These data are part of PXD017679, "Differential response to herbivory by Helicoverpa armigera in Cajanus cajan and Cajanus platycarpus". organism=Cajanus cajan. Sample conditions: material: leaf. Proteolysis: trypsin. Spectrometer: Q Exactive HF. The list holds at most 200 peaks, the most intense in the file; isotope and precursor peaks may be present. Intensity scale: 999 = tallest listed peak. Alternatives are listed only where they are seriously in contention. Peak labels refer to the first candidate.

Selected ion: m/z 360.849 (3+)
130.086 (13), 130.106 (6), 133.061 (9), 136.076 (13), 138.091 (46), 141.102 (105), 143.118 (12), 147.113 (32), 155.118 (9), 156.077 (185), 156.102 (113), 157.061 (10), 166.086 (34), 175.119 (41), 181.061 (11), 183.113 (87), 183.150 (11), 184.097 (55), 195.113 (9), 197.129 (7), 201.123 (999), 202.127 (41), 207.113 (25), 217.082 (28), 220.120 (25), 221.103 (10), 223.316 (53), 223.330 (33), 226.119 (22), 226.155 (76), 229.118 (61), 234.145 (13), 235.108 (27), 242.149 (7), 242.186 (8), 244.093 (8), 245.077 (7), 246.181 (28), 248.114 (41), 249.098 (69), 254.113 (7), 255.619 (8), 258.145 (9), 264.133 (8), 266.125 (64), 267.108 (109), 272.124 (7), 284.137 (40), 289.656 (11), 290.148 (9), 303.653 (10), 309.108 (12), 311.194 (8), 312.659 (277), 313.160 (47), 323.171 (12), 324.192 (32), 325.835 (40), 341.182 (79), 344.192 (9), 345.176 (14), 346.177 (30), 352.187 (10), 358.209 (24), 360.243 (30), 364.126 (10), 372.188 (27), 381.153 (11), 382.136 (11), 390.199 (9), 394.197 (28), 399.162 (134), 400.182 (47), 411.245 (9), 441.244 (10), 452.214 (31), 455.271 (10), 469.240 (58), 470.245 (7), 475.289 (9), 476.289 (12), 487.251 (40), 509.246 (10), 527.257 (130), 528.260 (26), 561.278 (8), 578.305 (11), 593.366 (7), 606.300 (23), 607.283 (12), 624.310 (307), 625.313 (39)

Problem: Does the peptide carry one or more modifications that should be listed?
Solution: No, none.

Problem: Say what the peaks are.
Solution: 156.08 y1, 284.14 y2, 399.16 y3, 527.26 y4, 264.13 y4^2, 624.31 y5, 312.66 y5^2, 229.12 b2, 266.13 y2-H2O, 267.11 y2-NH3, 381.15 y3-H2O, 382.14 y3-NH3, 509.25 y4-H2O, 255.62 y4-NH3^2, 606.30 y5-H2O, 607.28 y5-NH3, 303.65 y5-H2O^2, 390.20 b7-H2O^2, 201.12 a2, 226.16 PK internal, 244.09 DQ internal, 341.18 PKD internal, 372.19 KDQ internal, 469.24 PKDQ internal, 202.13 a2 iso1, 313.16 y5^2 iso1, 470.25 PKDQ internal iso1, 528.26 y4 iso1, 625.31 y5 iso1

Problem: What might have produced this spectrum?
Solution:
  DLDIPKDQH, 99%

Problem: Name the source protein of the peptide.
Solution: Enoyl-[acyl-carrier-protein] reductase (NADH) (KK1_022018, A0A151TMV1), residues 351 to 359.

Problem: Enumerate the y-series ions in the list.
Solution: y1, y2, y3, y4 and y5.

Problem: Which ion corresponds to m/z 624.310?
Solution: m/z 624.310 is due to y5, that is, the last 5 residues (PKDQH), charge 1+.